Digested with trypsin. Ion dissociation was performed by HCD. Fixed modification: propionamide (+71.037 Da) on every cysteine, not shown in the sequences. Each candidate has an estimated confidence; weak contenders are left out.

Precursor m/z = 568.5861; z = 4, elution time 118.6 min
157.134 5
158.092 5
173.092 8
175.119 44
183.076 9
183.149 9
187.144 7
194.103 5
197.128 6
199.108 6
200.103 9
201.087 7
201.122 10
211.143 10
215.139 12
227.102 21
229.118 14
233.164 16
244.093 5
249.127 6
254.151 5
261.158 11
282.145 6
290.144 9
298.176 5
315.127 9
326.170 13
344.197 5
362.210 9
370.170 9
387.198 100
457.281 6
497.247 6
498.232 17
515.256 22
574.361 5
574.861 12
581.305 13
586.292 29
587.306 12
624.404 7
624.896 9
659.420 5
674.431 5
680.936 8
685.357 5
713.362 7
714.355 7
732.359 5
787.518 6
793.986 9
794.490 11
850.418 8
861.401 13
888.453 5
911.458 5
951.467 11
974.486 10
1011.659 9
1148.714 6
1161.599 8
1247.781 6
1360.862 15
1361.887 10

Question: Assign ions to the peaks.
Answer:
mz,ion
175.119,y1+ +R
290.144,y2+ +D
387.198,y3+ +P
194.103,y3++
515.256,y4+ +Q
586.292,y5+ +A
685.357,y6+ +V
911.458,y8+ +PE
261.158,b2+ +FL
362.210,b3+ +T
574.361,b5+ +LV
1011.659,b9+
1148.714,b10+ +H
574.861,b10++
1247.781,b11+ +V
624.404,b11++
1360.862,b12+ +L
680.936,b12++
793.986,b14++ +PE
158.092,y1-NH3+
370.170,y3-NH3+
497.247,y4-H2O+
498.232,y4-NH3+
249.127,y4-H2O++
344.197,b3-H2O+
457.281,b4-H2O+
233.164,a2+
183.149,LP-CO internal
187.144,LT-CO internal
197.128,PV internal
199.108,PE-CO internal
200.103,AQ internal
201.122,EV-CO internal
211.143,LP internal
215.139,LT internal
227.102,PE internal
229.118,EV internal
326.170,PEV internal
659.420,PVLHVL internal
794.490,b14++ 13C

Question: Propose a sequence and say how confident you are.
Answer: FLTLVKPVLHVLPEVAQPDR, near certain

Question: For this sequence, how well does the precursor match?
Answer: The theoretical value, m/z 568.5860, yields a relative error of +0.1 ppm.